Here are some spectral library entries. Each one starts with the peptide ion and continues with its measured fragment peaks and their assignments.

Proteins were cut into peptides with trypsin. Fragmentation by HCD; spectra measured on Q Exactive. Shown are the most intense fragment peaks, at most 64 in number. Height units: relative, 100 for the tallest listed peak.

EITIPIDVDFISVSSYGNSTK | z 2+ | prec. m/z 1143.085
169.13 1
183.15 13 int(IP-CO)
187.14 7
197.13 13
203.21 2
203.32 2
207.11 2
211.14 6 int(IP)
215.10 1 int(DV)
215.14 27 a(2)
225.12 14 b(2)-H2O
243.13 19 b(2)
298.18 3
300.16 2
308.16 42
326.17 100 b(3)-H2O
330.13 2 int(DVD)
335.19 2 y(3)
338.21 2
344.18 43 b(3)
393.25 4
397.24 6
410.02 1
411.26 4
421.24 2
425.24 11 int(PIDV)
429.27 4
439.26 14 b(4)-H2O
449.24 2 y(4)
477.20 4 int(DVDF)
494.26 4
506.26 10 y(5)
522.26 2
540.27 16 int(PIDVD)
659.34 2
669.32 9 y(6)
687.34 11 int(PIDVDF)
756.35 11 y(7)
772.42 2
800.42 6
826.36 2 y(8)-NH3
843.38 32 y(8)
855.42 1
869.44 1
887.45 2
914.95 5 y(17)++
942.45 10 y(9)
968.51 2
1011.48 2 y(10)-H2O
1012.46 1 y(10)-NH3
1029.48 36 y(10)
1081.30 1
1289.64 14 y(12)
1404.67 16 y(13)
1503.73 7 y(14)
1616.87 2
1618.76 16 y(15)
1731.86 2 y(16)
1732.87 2 y(16) isotope
1810.88 5 y(17)-H2O
1811.88 7 y(17)-NH3
1828.51 2
1828.90 69 y(17)
1975.72 1
Chance of being right: 99%